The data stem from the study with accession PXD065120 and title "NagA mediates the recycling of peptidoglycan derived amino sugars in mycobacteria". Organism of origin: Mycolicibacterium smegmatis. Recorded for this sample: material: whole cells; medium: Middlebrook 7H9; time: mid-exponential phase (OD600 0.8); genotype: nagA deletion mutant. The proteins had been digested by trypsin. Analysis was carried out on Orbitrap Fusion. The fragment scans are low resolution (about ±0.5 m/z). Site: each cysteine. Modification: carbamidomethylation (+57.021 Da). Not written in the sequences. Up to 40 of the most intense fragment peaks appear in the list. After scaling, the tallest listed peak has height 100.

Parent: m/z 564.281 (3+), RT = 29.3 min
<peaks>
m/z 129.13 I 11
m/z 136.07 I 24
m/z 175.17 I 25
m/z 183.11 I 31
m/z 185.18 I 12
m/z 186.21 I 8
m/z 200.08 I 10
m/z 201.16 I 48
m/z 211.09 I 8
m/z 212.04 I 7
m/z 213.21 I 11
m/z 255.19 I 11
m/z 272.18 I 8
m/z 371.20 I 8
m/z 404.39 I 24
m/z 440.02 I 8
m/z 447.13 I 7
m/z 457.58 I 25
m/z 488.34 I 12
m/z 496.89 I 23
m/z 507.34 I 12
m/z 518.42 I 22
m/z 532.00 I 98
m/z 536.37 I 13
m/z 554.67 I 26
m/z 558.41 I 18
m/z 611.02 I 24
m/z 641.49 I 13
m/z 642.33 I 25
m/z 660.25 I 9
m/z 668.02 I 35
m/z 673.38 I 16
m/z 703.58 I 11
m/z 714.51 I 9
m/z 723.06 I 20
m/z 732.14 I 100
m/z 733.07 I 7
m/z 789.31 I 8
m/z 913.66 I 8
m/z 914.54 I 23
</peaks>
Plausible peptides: {"EVGANIDRYHTYPR": "near certain"}
Molecular formula: C74H111N23O23; Matched intensity: 50%; Cleavages seen: 10 of 13; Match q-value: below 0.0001; Precursor neutral mass: 1689.821 Da; Order taken from the database: E1-V2, R8-Y9, T11-Y12
What each peak is: {"136.07": "Y immonium", "175.17": "y1", "201.16": "a2", "211.09": "b2-H2O", "255.19": "y2-NH3", "272.18": "y2", "496.89": "y7(2+)", "536.37": "y4", "554.67": "y8(2+)", "558.41": "precursor-H2O(3+)", "611.02": "y9(2+)", "668.02": "y10(2+)", "673.38": "y5", "703.58": "y11(2+)", "723.06": "y12-H2O(2+)", "732.14": "y12(2+)"}